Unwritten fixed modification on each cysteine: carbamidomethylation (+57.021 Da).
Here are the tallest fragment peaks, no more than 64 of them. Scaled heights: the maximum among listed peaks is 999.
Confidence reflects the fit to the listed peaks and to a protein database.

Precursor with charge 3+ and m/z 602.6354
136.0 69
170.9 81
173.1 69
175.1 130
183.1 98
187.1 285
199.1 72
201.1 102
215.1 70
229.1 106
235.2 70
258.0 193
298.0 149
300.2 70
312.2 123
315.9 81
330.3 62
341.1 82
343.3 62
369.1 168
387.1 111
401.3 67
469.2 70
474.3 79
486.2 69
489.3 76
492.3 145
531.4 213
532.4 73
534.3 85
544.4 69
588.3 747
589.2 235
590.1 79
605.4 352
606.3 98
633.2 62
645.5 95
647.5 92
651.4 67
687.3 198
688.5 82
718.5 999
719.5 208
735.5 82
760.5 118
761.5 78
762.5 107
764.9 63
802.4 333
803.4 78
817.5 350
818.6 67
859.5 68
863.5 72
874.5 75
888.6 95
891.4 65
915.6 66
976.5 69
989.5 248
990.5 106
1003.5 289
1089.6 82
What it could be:
#1 ADALYVEEIDVGGGEIR, probability 99%
Mass error: +0.0 ppm | Share of listed intensity explained: 50% | Cleavages seen: 13 of 16 | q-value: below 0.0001 | Precursor neutral mass: 1804.884 Da
Peak annotations:
136.0,Imm-Y
175.1,y1
187.1,b2
258.0,b3
343.3,a4
474.3,y4
531.4,y5
532.4,y5 isotope
534.3,b5
588.3,y6
589.2,y6 isotope
605.4,a6
633.2,b6
687.3,y7
688.5,y7 isotope
718.5,y13++
762.5,b7
802.4,y8
803.4,y8 isotope
891.4,b8
915.6,y9

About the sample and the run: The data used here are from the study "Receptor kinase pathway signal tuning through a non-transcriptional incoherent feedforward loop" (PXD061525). Taxonomy: Arabidopsis thaliana. Anti-GFP immunoprecipitation of MAKR5-GFP, SDS-PAGE, in-gel trypsin digestion (5 lane slices for shotgun, or MAKR5 band for phospho analysis); nano-LC C18 on an Orbitrap Fusion, DDA top speed, HCD, ion-trap MS2. The sample: treatment: CLE45 peptide; material: roots; dose: 20 nM; time: 3 h treatment; extract: anti-GFP immunoprecipitate, gel lane 15-250 kDa. The enzyme used for digestion was trypsin. Recorded on Orbitrap Fusion. Expect fragment mass errors of up to 0.5 m/z.